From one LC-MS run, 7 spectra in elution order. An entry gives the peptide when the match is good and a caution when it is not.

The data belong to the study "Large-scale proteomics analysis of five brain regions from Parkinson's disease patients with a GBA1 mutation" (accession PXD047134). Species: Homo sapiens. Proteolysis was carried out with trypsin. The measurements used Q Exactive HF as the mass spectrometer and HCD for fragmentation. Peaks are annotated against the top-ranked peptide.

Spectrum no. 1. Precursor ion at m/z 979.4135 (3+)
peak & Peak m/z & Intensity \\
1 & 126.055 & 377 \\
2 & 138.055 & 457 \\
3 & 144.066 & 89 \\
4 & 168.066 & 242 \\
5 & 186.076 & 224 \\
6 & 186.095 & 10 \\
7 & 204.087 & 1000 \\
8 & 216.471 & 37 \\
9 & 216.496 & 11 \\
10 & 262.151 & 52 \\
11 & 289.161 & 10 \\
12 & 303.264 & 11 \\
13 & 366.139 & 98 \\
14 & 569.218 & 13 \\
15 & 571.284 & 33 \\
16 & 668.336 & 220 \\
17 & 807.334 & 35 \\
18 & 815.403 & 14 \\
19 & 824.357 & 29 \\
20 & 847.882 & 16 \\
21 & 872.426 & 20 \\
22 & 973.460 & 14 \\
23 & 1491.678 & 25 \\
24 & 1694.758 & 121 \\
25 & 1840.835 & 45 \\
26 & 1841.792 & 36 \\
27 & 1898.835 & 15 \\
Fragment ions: {"262.15": "y2 +SR", "571.28": "y5 +PPD", "668.34": "y6 +P", "815.40": "y7 +F", "872.43": "y8 +G", "824.36": "b7", "807.33": "b7-NH3", "138.06": "oxonium HexNAc fragment", "144.07": "oxonium HexNAc fragment", "168.07": "oxonium HexNAc-2H2O", "186.08": "oxonium HexNAc-H2O", "204.09": "oxonium HexNAc", "366.14": "oxonium HexHexNAc", "847.88": "Y1^2+", "1491.68": "Y0", "1694.76": "Y1", "1840.84": "Y1+Fuc"}
Top candidate: FEN[Glycan:HexNAc4Hex3Fuc1]QTGFPPPDSR
Estimated probability: 0.90

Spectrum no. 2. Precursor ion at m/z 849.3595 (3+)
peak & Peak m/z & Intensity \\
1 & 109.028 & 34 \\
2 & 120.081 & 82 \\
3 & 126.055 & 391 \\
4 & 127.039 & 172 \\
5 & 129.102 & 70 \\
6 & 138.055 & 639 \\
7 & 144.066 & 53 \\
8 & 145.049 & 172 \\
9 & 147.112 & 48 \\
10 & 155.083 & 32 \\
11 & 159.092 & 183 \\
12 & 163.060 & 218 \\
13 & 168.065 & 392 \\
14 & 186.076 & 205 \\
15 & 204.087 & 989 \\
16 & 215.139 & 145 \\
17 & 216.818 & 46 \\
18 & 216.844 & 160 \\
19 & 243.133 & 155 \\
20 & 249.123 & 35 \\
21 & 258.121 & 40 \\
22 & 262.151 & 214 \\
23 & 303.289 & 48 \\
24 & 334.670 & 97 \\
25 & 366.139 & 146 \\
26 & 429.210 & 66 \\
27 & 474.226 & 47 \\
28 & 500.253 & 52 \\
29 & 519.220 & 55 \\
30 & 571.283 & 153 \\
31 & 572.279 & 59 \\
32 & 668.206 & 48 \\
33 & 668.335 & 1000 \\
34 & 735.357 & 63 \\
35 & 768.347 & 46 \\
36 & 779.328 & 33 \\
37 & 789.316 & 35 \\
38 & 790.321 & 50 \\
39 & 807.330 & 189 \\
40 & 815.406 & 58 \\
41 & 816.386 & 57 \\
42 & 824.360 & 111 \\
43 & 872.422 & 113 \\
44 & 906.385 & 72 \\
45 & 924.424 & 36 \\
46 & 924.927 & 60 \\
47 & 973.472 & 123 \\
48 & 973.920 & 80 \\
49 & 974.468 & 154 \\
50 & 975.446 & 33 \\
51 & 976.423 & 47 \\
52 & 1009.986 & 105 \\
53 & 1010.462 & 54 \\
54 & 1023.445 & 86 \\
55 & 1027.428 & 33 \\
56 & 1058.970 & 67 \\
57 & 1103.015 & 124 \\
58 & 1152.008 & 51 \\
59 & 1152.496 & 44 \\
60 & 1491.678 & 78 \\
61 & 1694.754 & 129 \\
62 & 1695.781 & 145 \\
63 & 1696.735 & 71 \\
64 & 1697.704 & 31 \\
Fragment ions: {"262.15": "y2 +SR", "474.23": "y4 +PD", "571.28": "y5 +P", "668.34": "y6 +P", "334.67": "y6^2+", "815.41": "y7 +F", "872.42": "y8 +G", "973.47": "y9 +T", "519.22": "b4", "824.36": "b7 +TGF", "807.33": "b7-NH3", "249.12": "a2", "138.06": "oxonium HexNAc fragment", "144.07": "oxonium HexNAc fragment", "168.07": "oxonium HexNAc-2H2O", "186.08": "oxonium HexNAc-H2O", "204.09": "oxonium HexNAc", "366.14": "oxonium HexHexNAc", "1491.68": "Y0", "1694.75": "Y1", "120.08": "Imm-F"}
Top candidate: FEN[Glycan:HexNAc2Hex4]QTGFPPPDSR
Estimated probability: 0.90

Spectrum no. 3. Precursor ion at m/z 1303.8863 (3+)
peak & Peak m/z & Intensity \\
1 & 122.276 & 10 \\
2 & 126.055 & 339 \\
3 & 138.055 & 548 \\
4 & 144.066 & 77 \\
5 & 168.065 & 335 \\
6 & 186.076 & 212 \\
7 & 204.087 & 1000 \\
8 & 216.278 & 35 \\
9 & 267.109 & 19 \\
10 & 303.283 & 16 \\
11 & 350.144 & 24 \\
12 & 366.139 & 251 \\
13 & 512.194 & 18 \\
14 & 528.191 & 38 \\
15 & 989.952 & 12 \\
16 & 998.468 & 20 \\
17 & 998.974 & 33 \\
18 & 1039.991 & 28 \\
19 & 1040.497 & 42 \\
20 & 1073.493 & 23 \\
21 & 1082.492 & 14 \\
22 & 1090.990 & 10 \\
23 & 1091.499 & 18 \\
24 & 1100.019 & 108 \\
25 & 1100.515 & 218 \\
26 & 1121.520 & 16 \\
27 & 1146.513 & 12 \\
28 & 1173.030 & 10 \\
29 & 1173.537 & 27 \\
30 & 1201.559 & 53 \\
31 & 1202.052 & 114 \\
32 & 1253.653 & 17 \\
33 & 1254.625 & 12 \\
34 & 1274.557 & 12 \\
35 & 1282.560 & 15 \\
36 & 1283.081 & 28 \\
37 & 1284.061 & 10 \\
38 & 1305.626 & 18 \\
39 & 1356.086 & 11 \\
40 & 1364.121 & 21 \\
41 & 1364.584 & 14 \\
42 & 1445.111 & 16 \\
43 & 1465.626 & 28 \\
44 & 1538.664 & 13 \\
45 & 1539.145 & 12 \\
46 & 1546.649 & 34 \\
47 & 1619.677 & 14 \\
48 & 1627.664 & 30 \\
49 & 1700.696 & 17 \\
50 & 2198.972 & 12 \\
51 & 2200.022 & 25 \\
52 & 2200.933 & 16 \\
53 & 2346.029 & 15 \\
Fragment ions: no ion series assigned
Top candidate: unknown

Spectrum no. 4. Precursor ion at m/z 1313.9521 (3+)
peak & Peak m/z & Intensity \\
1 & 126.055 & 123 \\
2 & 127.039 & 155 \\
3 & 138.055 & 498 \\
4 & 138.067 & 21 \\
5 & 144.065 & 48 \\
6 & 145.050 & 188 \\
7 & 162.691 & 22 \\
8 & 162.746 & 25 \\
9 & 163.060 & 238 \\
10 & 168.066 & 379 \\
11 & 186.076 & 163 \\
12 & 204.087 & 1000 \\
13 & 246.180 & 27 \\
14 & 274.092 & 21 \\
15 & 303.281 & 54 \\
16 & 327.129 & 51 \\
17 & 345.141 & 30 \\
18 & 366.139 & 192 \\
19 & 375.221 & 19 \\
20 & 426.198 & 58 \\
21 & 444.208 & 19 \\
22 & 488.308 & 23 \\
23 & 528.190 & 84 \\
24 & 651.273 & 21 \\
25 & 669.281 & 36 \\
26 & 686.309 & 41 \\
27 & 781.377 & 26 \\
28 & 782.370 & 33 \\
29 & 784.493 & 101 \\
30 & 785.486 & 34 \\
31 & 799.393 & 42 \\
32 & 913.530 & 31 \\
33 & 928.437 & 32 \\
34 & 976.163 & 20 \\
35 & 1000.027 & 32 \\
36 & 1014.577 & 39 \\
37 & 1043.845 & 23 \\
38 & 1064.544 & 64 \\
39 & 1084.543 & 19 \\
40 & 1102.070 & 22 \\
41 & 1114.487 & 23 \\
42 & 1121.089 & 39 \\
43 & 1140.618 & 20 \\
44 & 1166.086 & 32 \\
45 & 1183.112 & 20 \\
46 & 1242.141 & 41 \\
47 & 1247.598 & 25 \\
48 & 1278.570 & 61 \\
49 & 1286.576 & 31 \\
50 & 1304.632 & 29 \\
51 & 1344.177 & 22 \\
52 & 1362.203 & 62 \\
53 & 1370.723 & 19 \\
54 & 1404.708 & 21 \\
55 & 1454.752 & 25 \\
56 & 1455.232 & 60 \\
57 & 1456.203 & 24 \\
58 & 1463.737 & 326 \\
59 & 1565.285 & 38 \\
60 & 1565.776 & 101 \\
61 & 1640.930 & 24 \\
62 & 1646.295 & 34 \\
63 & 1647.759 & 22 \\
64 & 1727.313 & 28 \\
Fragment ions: {"246.18": "y2 +VK", "375.22": "y3 +E", "488.31": "y4 +L", "784.49": "y7 +PAK", "913.53": "y8 +E", "1014.58": "y9 +T", "1140.62": "y21^2+", "345.14": "b4", "444.21": "b5 +V", "686.31": "b7 +NQ", "799.39": "b8 +I", "928.44": "b9 +E", "1114.49": "b11 +GE", "1286.58": "b13 +AT", "327.13": "b4-H2O", "426.20": "b5-H2O", "669.28": "b7-NH3", "781.38": "b8-H2O", "782.37": "b8-NH3", "1166.09": "b23-H2O^2+", "138.06": "oxonium HexNAc fragment", "144.07": "oxonium HexNAc fragment", "168.07": "oxonium HexNAc-2H2O", "186.08": "oxonium HexNAc-H2O", "204.09": "oxonium HexNAc", "366.14": "oxonium HexHexNAc", "528.19": "oxonium Hex2HexNAc", "976.16": "Y1^3+", "1043.85": "Y2^3+", "1362.20": "Y0^2+", "1463.74": "Y1^2+", "1565.29": "Y2^2+", "1646.30": "Y3^2+", "1727.31": "Y4^2+", "1565.78": "Y2^2+ iso1"}
Top candidate: ADGTVNQIEGEATPVN[Glycan:HexNAc2Hex5]LTEPAKLEVK
Estimated probability: 0.90

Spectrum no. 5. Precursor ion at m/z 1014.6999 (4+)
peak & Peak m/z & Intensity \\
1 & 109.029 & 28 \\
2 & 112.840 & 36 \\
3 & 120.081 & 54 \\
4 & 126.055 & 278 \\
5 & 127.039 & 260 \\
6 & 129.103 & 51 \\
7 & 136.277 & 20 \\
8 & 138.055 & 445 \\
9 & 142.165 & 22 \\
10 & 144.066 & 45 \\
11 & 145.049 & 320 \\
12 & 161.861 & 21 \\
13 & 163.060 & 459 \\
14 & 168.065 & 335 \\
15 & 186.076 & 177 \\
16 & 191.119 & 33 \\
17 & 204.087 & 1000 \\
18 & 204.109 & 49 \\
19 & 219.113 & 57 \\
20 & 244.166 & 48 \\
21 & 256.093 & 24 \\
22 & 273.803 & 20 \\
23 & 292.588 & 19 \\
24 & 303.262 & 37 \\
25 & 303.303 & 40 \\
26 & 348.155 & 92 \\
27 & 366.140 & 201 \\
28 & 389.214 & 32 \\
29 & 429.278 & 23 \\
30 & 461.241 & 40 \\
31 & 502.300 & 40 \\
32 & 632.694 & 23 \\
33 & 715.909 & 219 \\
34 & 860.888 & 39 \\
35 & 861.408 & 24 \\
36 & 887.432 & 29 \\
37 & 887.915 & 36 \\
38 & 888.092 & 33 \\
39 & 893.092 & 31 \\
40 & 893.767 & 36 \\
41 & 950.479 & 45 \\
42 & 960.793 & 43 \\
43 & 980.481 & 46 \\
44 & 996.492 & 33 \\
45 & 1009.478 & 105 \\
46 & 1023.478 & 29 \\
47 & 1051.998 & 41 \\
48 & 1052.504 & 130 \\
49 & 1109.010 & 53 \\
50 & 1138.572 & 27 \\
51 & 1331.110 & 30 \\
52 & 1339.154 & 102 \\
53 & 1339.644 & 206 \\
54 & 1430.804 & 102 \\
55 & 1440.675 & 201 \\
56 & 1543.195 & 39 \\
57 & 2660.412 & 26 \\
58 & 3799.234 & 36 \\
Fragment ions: {"244.17": "y2 +PK", "1009.48": "y9", "887.92": "y15^2+", "1023.48": "y18^2+ +SAL", "1052.00": "y19^2+ +G", "1109.01": "y20^2+ +N", "219.11": "b2 +FA", "348.16": "b3 +E", "461.24": "b4 +I", "129.10": "y1-H2O", "191.12": "a2", "138.06": "oxonium HexNAc fragment", "144.07": "oxonium HexNAc fragment", "168.07": "oxonium HexNAc-2H2O", "186.08": "oxonium HexNAc-H2O", "204.09": "oxonium HexNAc", "366.14": "oxonium HexHexNAc", "893.09": "Y0^3+", "960.79": "Y1^3+", "1339.15": "Y0^2+", "1440.68": "Y1^2+", "120.08": "Imm-F"}
Top candidate: FAEINGSALC[Carbamidomethyl]SYNLKPSEYTTSPK, glycosylated (about 1378 Da of glycan, composition uncertain)
Estimated probability: 0.90

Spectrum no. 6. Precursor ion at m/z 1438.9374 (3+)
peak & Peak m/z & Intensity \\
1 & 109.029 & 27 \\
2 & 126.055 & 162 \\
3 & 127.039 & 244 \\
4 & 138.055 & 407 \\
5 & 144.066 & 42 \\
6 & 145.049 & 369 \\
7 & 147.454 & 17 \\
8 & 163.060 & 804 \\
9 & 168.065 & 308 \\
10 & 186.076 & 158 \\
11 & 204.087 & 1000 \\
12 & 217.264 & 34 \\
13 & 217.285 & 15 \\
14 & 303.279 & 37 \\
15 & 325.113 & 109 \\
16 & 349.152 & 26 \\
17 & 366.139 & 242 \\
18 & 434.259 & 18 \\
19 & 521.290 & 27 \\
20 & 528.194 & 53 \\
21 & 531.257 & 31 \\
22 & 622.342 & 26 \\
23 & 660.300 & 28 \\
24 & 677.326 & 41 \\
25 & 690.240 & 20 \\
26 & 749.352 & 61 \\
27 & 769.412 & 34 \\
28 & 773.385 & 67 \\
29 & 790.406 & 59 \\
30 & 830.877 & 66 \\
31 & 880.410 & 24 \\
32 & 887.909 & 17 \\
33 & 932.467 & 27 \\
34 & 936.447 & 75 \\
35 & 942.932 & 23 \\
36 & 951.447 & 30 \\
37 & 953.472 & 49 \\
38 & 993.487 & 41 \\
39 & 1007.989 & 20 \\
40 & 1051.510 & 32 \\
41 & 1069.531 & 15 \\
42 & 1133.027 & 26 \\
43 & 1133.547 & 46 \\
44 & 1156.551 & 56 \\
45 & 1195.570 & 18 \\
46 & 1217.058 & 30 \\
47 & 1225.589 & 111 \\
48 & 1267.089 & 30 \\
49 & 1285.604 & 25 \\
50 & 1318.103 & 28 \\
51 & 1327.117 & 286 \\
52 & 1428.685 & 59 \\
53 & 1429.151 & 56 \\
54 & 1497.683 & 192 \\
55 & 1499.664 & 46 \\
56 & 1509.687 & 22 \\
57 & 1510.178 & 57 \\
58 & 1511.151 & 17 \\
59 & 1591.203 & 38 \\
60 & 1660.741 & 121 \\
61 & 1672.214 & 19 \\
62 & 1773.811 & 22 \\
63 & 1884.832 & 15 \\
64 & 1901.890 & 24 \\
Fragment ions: {"434.26": "y4", "521.29": "y5 +S", "622.34": "y6 +T", "769.41": "y7 +F", "932.47": "y8 +Y", "1069.53": "y9 +H", "1156.55": "y10 +S", "1285.60": "y11 +E", "1497.68": "y13 +PD", "749.35": "y13^2+", "1660.74": "y14 +Y", "830.88": "y14^2+", "1773.81": "y15 +I", "1901.89": "y16 +Q", "951.45": "y16^2+", "1007.99": "y17^2+ +L", "1051.51": "y18^2+ +S", "1133.03": "y19^2+ +Y", "349.15": "b3 +ANY", "677.33": "b6 +SLQ", "790.41": "b7 +I", "953.47": "b8 +Y", "1884.83": "y16-NH3", "942.93": "y16-NH3^2+", "531.26": "b5-H2O", "660.30": "b6-NH3", "773.39": "b7-NH3", "936.45": "b8-NH3", "138.06": "oxonium HexNAc fragment", "144.07": "oxonium HexNAc fragment", "168.07": "oxonium HexNAc-2H2O", "186.08": "oxonium HexNAc-H2O", "204.09": "oxonium HexNAc", "366.14": "oxonium HexHexNAc", "528.19": "oxonium Hex2HexNAc", "1225.59": "Y0^2+", "1327.12": "Y1^2+", "1428.69": "Y2^2+", "1509.69": "Y3^2+", "1510.18": "Y3^2+ iso1"}
Top candidate: AN[Glycan:HexNAc2Hex9]YSLQIYPDESHYFTSSSLK
Estimated probability: 0.90

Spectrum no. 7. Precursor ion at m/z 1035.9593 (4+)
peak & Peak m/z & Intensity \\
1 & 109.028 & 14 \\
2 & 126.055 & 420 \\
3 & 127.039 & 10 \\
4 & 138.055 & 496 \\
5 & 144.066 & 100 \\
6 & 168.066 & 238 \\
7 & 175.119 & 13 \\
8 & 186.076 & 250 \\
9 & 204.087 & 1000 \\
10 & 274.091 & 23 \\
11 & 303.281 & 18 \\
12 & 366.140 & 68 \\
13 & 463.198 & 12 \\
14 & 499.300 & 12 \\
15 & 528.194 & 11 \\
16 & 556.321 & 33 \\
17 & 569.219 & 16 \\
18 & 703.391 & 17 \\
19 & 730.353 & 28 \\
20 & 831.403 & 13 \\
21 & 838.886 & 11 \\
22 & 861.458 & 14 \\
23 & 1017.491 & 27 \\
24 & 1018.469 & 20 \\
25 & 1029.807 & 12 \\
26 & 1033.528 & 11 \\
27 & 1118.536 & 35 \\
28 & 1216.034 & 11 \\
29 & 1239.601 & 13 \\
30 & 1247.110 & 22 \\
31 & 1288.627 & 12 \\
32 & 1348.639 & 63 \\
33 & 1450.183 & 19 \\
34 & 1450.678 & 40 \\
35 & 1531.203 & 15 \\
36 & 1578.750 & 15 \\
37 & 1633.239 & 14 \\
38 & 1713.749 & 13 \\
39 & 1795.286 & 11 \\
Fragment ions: {"175.12": "y1 +R", "499.30": "y4 +PNL", "556.32": "y5 +G", "703.39": "y6 +F", "861.46": "y8 +SA", "730.35": "b6", "831.40": "b7 +T", "1017.49": "b8 +W", "1118.54": "b9 +T", "138.06": "oxonium HexNAc fragment", "144.07": "oxonium HexNAc fragment", "168.07": "oxonium HexNAc-2H2O", "186.08": "oxonium HexNAc-H2O", "204.09": "oxonium HexNAc", "366.14": "oxonium HexHexNAc", "528.19": "oxonium Hex2HexNAc", "1247.11": "Y0^2+", "1348.64": "Y1^2+", "1450.18": "Y2^2+", "1531.20": "Y3^2+", "1450.68": "Y2^2+ iso1"}
Top candidate: KNNMEITWTPMNATSAFGPNLR with an N-glycan of about 1648 Da, composition not settled
Estimated probability: 0.90